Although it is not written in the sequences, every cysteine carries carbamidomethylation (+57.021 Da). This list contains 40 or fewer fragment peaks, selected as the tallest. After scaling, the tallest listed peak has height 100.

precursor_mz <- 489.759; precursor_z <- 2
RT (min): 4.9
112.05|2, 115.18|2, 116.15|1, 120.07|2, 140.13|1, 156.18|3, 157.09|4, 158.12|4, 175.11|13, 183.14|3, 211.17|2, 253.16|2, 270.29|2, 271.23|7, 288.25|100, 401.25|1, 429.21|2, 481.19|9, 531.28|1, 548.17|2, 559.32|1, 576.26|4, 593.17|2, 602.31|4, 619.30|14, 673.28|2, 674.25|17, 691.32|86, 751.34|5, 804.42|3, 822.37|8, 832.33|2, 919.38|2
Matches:
  RMCSRLR: secure
Elemental formula: C37H71N17O10S2 | Calculated mass: 977.5011 Da | Intensity explained: 74%
Peak assignments:
y1: 175.11
y2: 288.25
y6: 822.37
y1-H2O: 157.09
y1-NH3: 158.12
b5-NH3: 674.25
y5 or b5: 691.32

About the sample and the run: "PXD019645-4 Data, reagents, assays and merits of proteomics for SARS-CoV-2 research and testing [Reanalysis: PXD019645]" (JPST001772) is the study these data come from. The peptides come from proteins digested with trypsin. The mass spectrometer was Orbitrap Fusion Lumos. Low-resolution MS/MS; allow 0.5 m/z on fragment masses.